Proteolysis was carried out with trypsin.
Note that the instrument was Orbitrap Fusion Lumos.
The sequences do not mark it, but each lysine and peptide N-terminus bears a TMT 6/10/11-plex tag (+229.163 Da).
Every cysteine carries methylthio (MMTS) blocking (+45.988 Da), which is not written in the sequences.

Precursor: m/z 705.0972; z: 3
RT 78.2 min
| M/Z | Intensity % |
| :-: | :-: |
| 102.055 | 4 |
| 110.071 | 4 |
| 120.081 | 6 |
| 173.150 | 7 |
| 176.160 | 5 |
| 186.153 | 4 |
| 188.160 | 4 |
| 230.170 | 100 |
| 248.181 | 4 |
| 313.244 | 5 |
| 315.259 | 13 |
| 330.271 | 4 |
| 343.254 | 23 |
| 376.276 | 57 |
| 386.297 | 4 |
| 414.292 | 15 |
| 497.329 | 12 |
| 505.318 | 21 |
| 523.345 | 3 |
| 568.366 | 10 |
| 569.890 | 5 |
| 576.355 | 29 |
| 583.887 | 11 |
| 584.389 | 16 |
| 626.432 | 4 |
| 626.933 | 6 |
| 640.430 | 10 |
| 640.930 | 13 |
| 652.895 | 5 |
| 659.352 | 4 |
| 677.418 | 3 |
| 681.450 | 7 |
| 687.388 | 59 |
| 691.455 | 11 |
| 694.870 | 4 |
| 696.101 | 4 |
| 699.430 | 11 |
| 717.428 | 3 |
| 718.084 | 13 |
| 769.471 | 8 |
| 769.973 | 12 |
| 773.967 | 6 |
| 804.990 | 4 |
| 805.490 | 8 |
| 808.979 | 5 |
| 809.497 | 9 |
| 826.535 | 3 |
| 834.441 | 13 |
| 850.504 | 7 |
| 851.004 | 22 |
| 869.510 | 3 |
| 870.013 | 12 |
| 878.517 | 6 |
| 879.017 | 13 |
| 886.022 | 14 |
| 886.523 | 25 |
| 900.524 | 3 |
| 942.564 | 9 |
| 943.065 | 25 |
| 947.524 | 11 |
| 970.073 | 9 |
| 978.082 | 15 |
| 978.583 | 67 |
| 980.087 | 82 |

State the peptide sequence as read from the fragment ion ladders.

Neutral mass 2112.270 Da (precursor m/z 705.0972, 3+).

y ladder, starting at 19.018 for water plus a proton, read from the C-terminus:
y1 376.276: +357.258 = K(+229.16)
y2 505.318: +129.042 = E
y3 576.355: +71.037 = A
y5 834.441: +258.086 = a gap consistent with E + E
y6 947.524: +113.083 = L/I
MH+ - last y ion: 1165.75 = a stretch of undetermined residues

Beginning at a proton (1.007), read the b ions from the N-terminus:
b1 343.254: +342.247 = L/I with the terminal +229.16
b2 414.292: +71.038 = A
b3 497.329: +83.037 = T(-18.01)
b4 568.366: +71.037 = A
b5 681.450: +113.084 = L/I

Between the cleavages of b 681.450 and y 947.524, by the precursor mass: 485.31 = a gap that fits K(+229.16) + Q (order open)

So far the sequence reads LAT(-h2o)AL<485.31>L<258.086>AEK, with masses in place of the unread parts. L stands for leucine or isoleucine, which have the same mass.

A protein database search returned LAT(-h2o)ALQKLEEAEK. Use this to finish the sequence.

485.31 = QK(tmt) (calculated 485.316)
258.086 = EE (calculated 258.085)
Total: 2112.276 Da calculated, 2112.270 Da from the precursor.

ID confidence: fairly confident
Peak identities:
230.17 → cleaved tag
687.39 → y4-H2O
376.28 → y1
576.36 → y3
886.52 → y12^2 M+1
343.25 → b1
505.32 → y2
584.39 → b7^2 M+1
414.29 → b2
886.02 → y12^2
640.93 → b8^2 M+1
834.44 → y5
315.26 → a1
769.97 → b10^2 M+1
497.33 → b3
947.52 → y6
699.43 → prec-NH3^3
583.89 → b7^2
640.43 → b8^2
568.37 → b4
769.47 → b10^2
681.45 → b5
850.50 → y11^2
652.90 → y7^2
808.98 → y10^2
102.06 → immonium E
386.30 → a2
804.99 → b11^2
869.51 → b12^2